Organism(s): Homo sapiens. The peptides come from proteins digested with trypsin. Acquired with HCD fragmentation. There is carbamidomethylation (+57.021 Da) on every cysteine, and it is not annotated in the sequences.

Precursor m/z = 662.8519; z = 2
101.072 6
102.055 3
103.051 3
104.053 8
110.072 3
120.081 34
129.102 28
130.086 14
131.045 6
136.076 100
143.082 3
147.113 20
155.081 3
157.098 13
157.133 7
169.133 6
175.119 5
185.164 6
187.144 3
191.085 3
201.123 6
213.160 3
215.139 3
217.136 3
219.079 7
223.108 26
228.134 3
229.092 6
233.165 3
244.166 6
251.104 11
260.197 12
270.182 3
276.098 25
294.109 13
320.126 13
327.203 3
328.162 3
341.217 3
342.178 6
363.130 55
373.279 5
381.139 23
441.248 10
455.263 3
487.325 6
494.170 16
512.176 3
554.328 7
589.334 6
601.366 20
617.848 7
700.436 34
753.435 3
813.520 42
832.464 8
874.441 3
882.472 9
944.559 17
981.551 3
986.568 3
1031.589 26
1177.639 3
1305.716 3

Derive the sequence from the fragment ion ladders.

Precursor record: m/z 662.8519 | charge 2+ | neutral mass 1323.689 Da.

y series, read from the C-terminus, starting from water plus a proton (19.018):
y1 147.113: +128.095 = K
y2 260.197: +113.084 = L/I
y3 373.279: +113.082 = L/I
y4 487.325: +114.046 = N
y5 601.366: +114.041 = N
y6 700.436: +99.070 = V
y7 813.520: +113.084 = L/I
y8 944.559: +131.039 = M
y9 1031.589: +87.030 = S
Gap from the last y ion to MH+: 293.11 = a gap, left open

b series, N-terminal end first, starting from the mass of a proton (1.007):
b1 131.045: +130.038 = S with the terminal +43.01
b2 294.109: +163.064 = Y
b3 381.139: +87.030 = S
b4 512.176: +131.037 = M

The sequence assigned to this spectrum is [Carbamyl]-SYSMIVNNLLK, and its computed mass is 1323.686 Da. These steps cannot tell L from I.

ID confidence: 0.99
Labelled peaks: immonium Y 136.076, b3-H2O 363.130, y7 813.520, y6 700.436, y1-H2O 129.102, int YS-CO 223.108, y9 1031.589, b2-H2O 276.098, b3 381.139, y5 601.366, y1 147.113, y8 944.559, b4-H2O 494.170, y1-NH3 130.086, b2 294.109, y2 260.197, int YS 251.104, int IVNN 441.248, immonium M 104.053, int SM 219.079, y4 487.325, int NN 229.092, b1 131.045, int IV-CO 185.164, int NNL 342.178, y3 373.279, int SM-CO 191.085, int VNN 328.162, y10-NH3 1177.639, int NL 228.134, a1 103.051, int IVN 327.203, b4 512.176, int NLL 341.217, int NNLL 455.263, int IV 213.160